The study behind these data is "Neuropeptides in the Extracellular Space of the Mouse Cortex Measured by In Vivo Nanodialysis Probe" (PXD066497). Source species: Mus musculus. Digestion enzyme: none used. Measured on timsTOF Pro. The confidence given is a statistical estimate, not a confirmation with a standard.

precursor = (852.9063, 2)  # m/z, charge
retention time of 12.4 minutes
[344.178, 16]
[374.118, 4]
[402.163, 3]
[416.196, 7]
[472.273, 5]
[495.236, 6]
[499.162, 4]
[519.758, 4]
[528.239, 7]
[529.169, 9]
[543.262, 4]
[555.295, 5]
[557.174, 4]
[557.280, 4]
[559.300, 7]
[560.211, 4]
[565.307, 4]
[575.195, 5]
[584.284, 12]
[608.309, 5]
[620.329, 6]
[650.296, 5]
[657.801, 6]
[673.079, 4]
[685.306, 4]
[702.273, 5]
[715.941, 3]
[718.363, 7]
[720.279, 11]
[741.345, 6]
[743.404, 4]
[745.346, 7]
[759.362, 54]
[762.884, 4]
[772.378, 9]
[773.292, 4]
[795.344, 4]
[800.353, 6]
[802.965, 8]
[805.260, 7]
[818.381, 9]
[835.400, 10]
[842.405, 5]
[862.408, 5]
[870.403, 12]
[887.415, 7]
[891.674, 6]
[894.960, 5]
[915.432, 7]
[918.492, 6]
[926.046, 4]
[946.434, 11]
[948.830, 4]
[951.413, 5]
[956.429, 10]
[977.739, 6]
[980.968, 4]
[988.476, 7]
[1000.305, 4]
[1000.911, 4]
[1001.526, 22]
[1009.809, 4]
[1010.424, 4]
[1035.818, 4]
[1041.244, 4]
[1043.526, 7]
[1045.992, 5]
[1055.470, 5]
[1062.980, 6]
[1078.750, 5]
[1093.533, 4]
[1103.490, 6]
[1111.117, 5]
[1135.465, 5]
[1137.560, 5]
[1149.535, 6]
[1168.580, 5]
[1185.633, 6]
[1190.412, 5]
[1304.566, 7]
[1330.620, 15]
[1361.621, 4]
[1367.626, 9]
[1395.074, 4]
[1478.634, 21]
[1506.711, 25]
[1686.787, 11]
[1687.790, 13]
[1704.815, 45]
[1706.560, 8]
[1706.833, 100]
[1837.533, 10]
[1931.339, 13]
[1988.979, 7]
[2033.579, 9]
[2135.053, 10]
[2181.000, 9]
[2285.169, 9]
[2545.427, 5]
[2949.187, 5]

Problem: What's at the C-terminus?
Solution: L/I, that is, leucine or isoleucine.

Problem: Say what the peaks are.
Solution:
| m/z | ion |
|---|---|
| 344.178 | y3 +PDL |
| 472.273 | y4 +K |
| 559.300 | y5 +S |
| 759.362 | y7 +PC |
| 887.415 | y8 +Q |
| 988.476 | y9 +T |
| 1103.490 | y10 +D |
| 1304.566 | y12 +NS |
| 1478.634 | y14 +SS |
| 818.381 | b8 |
| 946.434 | b9 +Q |
| 1361.621 | b13 |
| 741.345 | y7-H2O |
| 870.403 | y8-NH3 |

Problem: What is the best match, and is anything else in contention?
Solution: LLSSNSDTQPCSKPDL (confident, 99%)

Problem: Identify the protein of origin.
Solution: Cyclin-G-associated kinase (Gak, Q99KY4), residues 964 to 979.

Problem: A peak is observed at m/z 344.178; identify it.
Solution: For m/z 344.178, the assignment is y3: the last 3 residues (PDL), charge 1+.

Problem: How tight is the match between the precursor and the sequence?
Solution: Theoretical m/z = 852.9091, thus error = -3.3 ppm.

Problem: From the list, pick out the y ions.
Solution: y3, y4, y5, y7, y8, y9, y10, y12 and y14.